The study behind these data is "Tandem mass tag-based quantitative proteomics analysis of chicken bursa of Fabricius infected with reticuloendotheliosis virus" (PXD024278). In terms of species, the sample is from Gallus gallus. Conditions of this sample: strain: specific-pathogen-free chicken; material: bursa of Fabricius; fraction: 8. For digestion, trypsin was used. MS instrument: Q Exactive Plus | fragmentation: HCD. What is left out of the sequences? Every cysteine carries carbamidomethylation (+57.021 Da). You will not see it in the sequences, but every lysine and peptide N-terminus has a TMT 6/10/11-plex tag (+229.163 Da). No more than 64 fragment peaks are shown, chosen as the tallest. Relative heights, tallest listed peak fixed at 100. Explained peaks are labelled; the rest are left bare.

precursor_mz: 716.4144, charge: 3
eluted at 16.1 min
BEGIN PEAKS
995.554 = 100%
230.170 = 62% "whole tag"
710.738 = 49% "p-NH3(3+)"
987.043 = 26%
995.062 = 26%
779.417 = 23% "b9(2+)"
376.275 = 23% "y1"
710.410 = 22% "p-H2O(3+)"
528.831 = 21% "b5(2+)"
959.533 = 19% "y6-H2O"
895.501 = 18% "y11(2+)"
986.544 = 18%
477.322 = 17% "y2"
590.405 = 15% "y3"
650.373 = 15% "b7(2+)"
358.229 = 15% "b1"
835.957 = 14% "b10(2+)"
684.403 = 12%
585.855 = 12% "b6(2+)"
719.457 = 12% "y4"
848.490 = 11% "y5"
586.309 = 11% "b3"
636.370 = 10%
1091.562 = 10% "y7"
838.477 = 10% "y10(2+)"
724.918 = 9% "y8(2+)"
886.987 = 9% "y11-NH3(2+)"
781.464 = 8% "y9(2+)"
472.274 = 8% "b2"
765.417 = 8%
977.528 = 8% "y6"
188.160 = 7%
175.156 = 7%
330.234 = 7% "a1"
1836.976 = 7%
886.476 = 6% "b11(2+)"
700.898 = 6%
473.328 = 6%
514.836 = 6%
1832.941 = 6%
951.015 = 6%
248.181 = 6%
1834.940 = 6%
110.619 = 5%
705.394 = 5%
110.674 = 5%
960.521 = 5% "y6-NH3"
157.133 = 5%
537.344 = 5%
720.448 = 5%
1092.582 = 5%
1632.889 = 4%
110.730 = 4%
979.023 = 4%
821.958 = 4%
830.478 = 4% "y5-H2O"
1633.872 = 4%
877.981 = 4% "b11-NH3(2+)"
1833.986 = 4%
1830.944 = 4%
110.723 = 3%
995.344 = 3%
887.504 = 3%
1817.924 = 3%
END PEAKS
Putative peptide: QNNLKNEEELTK 99%
PTMs: only the fixed ones; Molecular formula: C84[13C]12H162N21[15N]3O30; Precursor mass error: +0.5 ppm; Cleavages seen: 11 of 11; Protein match: CAP-Gly domain-containing linker protein 1 (CLIP1, O42184); Position in protein: 1119-1130; Observed mass: 2146.221 Da